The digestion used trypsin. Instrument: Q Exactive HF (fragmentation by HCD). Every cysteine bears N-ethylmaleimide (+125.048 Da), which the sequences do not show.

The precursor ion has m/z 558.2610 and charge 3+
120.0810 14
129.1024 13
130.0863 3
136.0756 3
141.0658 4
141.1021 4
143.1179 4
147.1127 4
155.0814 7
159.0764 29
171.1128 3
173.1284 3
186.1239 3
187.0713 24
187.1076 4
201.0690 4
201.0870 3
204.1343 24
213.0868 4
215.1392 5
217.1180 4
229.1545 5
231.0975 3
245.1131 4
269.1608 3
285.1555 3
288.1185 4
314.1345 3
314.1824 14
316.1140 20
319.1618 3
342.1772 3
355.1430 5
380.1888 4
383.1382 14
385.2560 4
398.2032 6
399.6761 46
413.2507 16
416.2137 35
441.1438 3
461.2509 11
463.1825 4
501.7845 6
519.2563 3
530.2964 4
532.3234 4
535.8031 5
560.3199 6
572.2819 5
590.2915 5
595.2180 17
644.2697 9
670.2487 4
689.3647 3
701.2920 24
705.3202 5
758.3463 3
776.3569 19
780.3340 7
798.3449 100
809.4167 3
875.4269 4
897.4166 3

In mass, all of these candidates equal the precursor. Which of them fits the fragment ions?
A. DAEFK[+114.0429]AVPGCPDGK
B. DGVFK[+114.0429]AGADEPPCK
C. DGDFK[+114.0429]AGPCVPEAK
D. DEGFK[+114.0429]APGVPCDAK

Answer: A, DAEFK[+114.0429]AVPGCPDGK. Ion matches (b and y): 15 for A, 1 for B, 1 for C and 1 for D.

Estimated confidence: 99%
Fragment ions: 120.0810 (immonium F) | 129.1024 (y1-H2O) | 130.0863 (y1-NH3) | 143.1179 (AV-CO internal) | 147.1127 (y1) | 155.0814 (PG internal) | 159.0764 (a2) | 171.1128 (AV internal) | 186.1239 (y2-H2O) | 187.0713 (b2) | 187.1076 (y2-NH3) | 201.0870 (AE internal) | 204.1343 (y2) | 213.0868 (PD internal) | 288.1185 (a3) | 314.1824 (K[+114.0429]A internal) | 316.1140 (b3) | 319.1618 (y3) | 383.1382 (PGC internal) | 398.2032 (y4-H2O) | 399.6761 (y7^2) | 413.2507 (K[+114.0429]AV internal) | 416.2137 (y4) | 441.1438 (CPD internal) | 461.2509 (FK[+114.0429]A internal) | 463.1825 (b4) | 519.2563 (EFK[+114.0429] internal) | 560.3199 (FK[+114.0429]AV internal) | 590.2915 (AEFK[+114.0429] internal) | 595.2180 (PGCPD internal) | 644.2697 (y5) | 701.2920 (y6) | 705.3202 (b5) | 758.3463 (b6-H2O) | 776.3569 (b6) | 780.3340 (y7-H2O) | 798.3449 (y7) | 875.4269 (b7) | 897.4166 (y8)